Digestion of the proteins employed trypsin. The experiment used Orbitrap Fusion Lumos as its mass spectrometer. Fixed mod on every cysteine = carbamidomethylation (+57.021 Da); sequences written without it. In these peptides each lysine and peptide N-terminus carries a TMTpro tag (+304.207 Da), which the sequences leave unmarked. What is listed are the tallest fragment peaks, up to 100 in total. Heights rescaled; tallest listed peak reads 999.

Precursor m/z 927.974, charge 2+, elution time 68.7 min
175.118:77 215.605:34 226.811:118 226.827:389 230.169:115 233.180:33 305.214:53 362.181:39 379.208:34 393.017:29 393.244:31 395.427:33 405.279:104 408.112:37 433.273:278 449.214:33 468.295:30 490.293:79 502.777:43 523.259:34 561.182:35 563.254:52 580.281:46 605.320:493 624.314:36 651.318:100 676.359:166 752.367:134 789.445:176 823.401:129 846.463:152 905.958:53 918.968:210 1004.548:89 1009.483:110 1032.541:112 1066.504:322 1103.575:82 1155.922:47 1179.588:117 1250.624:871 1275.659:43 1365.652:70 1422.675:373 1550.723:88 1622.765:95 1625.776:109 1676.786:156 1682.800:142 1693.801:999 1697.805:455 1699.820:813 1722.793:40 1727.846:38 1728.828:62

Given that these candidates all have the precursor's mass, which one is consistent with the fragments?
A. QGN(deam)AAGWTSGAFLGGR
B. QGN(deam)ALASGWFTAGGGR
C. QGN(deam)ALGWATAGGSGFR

C, i.e. QGN(deam)ALGWATAGGSGFR. b and y ions matched to peaks: 9 for A, 12 for B and 22 for C.

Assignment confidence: 99%
Labelled peaks:
1250.624 y13+
605.320 b3+
1422.675 y15+
1066.504 y11+
433.273 b1+
918.968 prec-H2O++
789.445 b5+
676.359 b4+
846.463 b6+
752.367 y8+
823.401 y9+
1179.588 y12+
1032.541 b7+
1009.483 y10+
405.279 a1+
651.318 y7+
1004.548 a7+
1103.575 b8+
490.293 b2+
175.118 y1+
1365.652 y14+
305.214 whole tag
563.254 y6-NH3+
580.281 y6+
1275.659 b10+
362.181 y3-NH3+
379.208 y3+
523.259 y5+
449.214 y4-NH3+